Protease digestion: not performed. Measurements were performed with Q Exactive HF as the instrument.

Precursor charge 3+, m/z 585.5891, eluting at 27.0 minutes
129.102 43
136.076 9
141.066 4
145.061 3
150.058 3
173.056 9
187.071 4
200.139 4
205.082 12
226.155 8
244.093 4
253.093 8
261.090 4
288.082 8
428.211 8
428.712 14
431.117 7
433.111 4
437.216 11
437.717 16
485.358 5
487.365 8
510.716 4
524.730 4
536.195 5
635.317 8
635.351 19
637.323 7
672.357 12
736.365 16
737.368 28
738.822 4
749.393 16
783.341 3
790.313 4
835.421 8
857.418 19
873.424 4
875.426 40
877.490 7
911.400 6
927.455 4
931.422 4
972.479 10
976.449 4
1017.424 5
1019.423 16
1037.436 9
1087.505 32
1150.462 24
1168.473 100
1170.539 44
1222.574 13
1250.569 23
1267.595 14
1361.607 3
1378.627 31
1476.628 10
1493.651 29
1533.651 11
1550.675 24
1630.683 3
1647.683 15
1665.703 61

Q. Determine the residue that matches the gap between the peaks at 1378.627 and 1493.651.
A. Peak-to-peak difference 115.024; matches aspartate (D), residue mass 115.027.

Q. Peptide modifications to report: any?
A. The answer is no.

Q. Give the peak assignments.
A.
| m/z | ion |
|---|---|
| 205.082 | y2 +DA |
| 672.357 | b5 |
| 835.421 | b6 +Y |
| 972.479 | b7 +H |
| 1087.505 | b8 +D |
| 1250.569 | b9 +Y |
| 1378.627 | b10 +Q |
| 1493.651 | b11 +D |
| 1550.675 | b12 +G |
| 1665.703 | b13 +D |
| 187.071 | y2-H2O |
| 244.093 | y3-H2O |
| 1361.607 | b10-NH3 |
| 1476.628 | b11-NH3 |
| 738.822 | b11-NH3++ |
| 1533.651 | b12-NH3 |
| 1647.683 | b13-H2O |
| 1222.574 | a9 |
| 288.082 | int DGD |
| 136.076 | imm(Y) |

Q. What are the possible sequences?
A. KRSYHYHDYQDGDA
Est. probability: 0.99
Also possible: n/a

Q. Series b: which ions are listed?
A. b5, b6, b7, b8, b9, b10, b11, b12 and b13.

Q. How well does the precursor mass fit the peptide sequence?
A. m/z calculated: 585.5888. Resulting error: +0.6 ppm.